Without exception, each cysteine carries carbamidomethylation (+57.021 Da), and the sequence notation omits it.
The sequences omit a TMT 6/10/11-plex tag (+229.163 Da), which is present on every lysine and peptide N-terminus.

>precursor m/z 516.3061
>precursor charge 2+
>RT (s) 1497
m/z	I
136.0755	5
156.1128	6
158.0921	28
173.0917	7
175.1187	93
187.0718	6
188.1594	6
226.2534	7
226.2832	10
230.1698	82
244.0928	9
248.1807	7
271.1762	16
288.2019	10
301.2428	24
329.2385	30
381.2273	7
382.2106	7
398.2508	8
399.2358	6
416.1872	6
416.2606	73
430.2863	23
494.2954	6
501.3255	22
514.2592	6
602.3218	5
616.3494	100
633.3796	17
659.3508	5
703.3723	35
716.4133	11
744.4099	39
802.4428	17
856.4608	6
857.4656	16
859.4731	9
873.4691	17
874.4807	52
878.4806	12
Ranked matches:
* VTADQLR, probability 99%
Modifications: only the fixed ones
Molecular formula: C41[13C]4H79N12[15N]O14
Mass error: +0.2 ppm
Bond coverage: 6 of 6
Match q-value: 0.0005
Protein: Endothelin-converting enzyme 1 (ECE1, P42892)
Position in protein: 544-550
Stretches of unproven order: none
Peak assignments:
y1-NH3	158.09
internal TA	173.09
y1	175.12
internal AD	187.07
intact tag	230.17
internal DQ	244.09
y2-NH3	271.18
y2	288.20
a1	301.24
b1	329.24
y3-H2O	398.25
y3-NH3	399.24
y3	416.26
b2	430.29
b3	501.33
y4-NH3	514.26
y5	602.32
b4	616.35
y6	703.37
a5	716.41
b5	744.41

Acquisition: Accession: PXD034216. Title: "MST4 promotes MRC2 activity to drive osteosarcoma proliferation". Source species: Homo sapiens. The sample: strain: SaOS-2; material: osteosarcoma cells; tmt mix: MST4 overexpression and empty vector control, three replicates each. enzyme=trypsin. Acquisition details: instrument Orbitrap Fusion, fragmentation HCD.